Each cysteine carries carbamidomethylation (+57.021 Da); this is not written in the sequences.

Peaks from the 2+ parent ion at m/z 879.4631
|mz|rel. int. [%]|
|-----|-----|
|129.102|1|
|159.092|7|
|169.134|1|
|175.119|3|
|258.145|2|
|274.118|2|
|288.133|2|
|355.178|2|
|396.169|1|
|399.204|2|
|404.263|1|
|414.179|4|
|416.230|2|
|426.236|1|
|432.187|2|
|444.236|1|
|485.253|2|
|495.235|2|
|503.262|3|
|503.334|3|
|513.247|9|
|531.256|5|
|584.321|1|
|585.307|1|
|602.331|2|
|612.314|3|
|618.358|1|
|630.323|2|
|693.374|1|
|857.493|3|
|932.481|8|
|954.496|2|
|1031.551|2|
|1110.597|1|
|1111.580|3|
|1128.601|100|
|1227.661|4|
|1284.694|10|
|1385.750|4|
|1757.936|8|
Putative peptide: VSWTGVPVGQEDVTKR (firm)
PTMs: none
Theoretical neutral mass: 1756.9108 Da
Precursor mass error: +0.5 ppm
Protein: Activator of Hsp90 ATPase AHSA1-like N-terminal domain-containing protein (BJF96_g2998, A0A2J8EUH5)
Taxon: Verticillium dahliae
Order not fixed by the main ion series: V1-W3, G9-E11, T14-K15
Explained peaks:
- 1128.601: y10
- 1284.694: y12
- 513.247: b5-H2O
- 932.481: y8
- 159.092: immonium W
- 531.256: b5
- 1227.661: y11
- 1385.750: y13
- 612.314: b6-H2O
- 1111.580: y10-NH3
- 503.334: y4
- 503.262: a5
- 175.119: y1
- 258.145: int TGV
- 602.331: a6
- 355.178: b3-H2O
- 1031.551: y9
- 630.323: b6
- 288.133: int WT
- 432.187: int SWTG
- 274.118: int SW
- 1110.597: y10-H2O
- 618.358: y5
- 404.263: y3
- 693.374: y13++

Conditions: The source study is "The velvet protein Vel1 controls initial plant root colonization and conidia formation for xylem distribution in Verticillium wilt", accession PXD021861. The biological material was derived from Verticillium dahliae JR2. Experimental condition: strain: JR2; material: mycelium; medium: potato dextrose medium; time: 72 h growth; extract: GFP-Trap affinity pull-down. The digesting enzyme was trypsin. The mass spectrometer used for acquisition was Q Exactive HF. Multiply charged fragments may be listed at their singly charged m/z, since the data were charge-deconvoluted.